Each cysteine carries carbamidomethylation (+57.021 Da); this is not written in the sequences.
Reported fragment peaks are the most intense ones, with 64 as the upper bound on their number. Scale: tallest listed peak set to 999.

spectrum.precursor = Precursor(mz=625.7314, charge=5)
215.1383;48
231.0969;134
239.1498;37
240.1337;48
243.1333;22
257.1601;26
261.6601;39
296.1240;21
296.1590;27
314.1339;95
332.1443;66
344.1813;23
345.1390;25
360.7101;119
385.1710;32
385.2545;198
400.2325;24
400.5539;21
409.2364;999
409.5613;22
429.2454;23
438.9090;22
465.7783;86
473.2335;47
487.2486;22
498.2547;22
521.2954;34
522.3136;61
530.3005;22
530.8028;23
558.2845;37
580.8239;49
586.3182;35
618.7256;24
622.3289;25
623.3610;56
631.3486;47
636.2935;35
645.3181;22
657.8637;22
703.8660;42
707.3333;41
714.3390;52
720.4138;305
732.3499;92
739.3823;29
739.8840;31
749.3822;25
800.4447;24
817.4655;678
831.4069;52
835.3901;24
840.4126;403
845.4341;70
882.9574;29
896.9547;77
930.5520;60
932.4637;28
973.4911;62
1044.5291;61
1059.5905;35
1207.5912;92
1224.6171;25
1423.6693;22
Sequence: KEAAENSLVAYKAASDIAMTELPPTHPIR as its M+1 isotope [highly likely, 85%]
Calculated mass: 3122.6070 Da; Share of listed intensity explained: 63%; Backbone bonds with an ion: 8 of 28
Peak labels: {"y3": 385.2545, "y4": 522.3136, "y4^2+": 261.6601, "y5": 623.3610, "y6": 720.4138, "y6^2+": 360.7101, "y7": 817.4655, "y7^2+": 409.2364, "y8": 930.5520, "y8^2+": 465.7783, "y9": 1059.5905, "y9^2+": 530.3005, "y10^2+": 580.8239, "y7-17": 800.4447, "y7-18^2+": 400.2325, "y9-18^2+": 521.2954, "b2-18": 240.1337, "b10-18^2+": 498.2547, "b19-18^2+": 973.4911, "internal-EL-28": 215.1383, "internal-TE": 231.0969, "internal-EL": 243.1333, "internal-PPT": 296.1590, "internal-TEL": 344.1813, "internal-AASD": 345.1390, "y9^2+ isotope": 530.8028}

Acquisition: The study covers Homo sapiens and Doryteuthis pealeii. The digesting enzyme was trypsin. Spectra from Orbitrap Exploris 480, fragmentation method HCD.